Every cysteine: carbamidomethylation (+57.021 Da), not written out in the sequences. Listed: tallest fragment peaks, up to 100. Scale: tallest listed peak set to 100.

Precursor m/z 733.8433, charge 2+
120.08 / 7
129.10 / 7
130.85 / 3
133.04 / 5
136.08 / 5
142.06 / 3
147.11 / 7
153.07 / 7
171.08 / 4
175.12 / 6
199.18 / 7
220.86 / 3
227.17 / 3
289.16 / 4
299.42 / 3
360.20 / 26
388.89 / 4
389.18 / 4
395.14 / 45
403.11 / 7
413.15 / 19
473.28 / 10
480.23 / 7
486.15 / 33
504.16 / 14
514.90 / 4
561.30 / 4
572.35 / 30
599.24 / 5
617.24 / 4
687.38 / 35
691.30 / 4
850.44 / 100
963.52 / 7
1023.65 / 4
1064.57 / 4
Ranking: {"(-17.03)-QCMTIGEKFVDR": "60%", "(-17.03)-QCMITGEKFVDR": "10%"}
The peaks leave doubt about the order of one residue pair.
Interpreted peaks, assuming the first: 175.12 (y1), 850.44 (y7), 963.52 (y8), 1064.57 (y9), 403.11 (b3), 504.16 (b4), 617.24 (b5), 486.15 (b4-H2O), 599.24 (b5-H2O), 120.08 (imm. F), 133.04 (imm. C(cam))

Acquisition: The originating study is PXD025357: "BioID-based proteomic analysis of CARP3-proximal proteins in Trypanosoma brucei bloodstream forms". The sample material stems from Trypanosoma brucei. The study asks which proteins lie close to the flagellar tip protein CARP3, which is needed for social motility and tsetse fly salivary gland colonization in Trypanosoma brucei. Experimental condition: material: cells; time: bloodstream form. Digestion was done with trypsin. The peptides were measured on Q Exactive. Fragment m/z values are singly charged equivalents where a charge could be assigned, and as recorded otherwise.